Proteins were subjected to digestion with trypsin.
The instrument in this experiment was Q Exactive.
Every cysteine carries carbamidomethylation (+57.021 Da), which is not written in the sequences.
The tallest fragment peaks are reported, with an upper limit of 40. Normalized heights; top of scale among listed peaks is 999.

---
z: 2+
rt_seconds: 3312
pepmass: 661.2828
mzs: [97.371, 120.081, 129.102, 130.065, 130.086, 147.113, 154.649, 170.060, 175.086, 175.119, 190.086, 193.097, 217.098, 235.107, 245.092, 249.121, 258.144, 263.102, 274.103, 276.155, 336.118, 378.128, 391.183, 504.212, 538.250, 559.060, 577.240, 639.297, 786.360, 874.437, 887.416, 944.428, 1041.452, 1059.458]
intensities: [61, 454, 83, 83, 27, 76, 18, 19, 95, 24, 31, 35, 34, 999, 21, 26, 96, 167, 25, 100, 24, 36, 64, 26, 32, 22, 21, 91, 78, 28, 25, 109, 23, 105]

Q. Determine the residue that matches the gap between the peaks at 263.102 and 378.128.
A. Here the gap is 115.026, a match for aspartate (D) with its residue mass of 115.027.

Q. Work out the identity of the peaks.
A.
- y1 +K, 147.113
- y2 +E, 276.155
- y3 +D, 391.183
- y4 +F, 538.250
- y5 +T, 639.297
- y6 +F, 786.360
- y7 +T, 887.416
- y8 +G, 944.428
- y9 +D, 1059.458
- b2 +DF, 263.102
- b3 +D, 378.128
- y1-H2O, 129.102
- y1-NH3, 130.086
- y2-H2O, 258.144
- y9-H2O, 1041.452
- b2-H2O, 245.092
- a2, 235.107
- int(TF), 249.121
- int(DGT), 274.103
- imm F, 120.081

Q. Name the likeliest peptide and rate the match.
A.
#1 DFDGTFTFDEK	99%

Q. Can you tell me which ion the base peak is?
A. The peak at m/z 235.107 comes from a2, that is, the first 2 residues (DF), charge 1+, minus CO.

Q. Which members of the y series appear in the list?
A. y1, y2, y3, y4, y5, y6, y7, y8 and y9.

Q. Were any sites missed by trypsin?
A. No site was missed.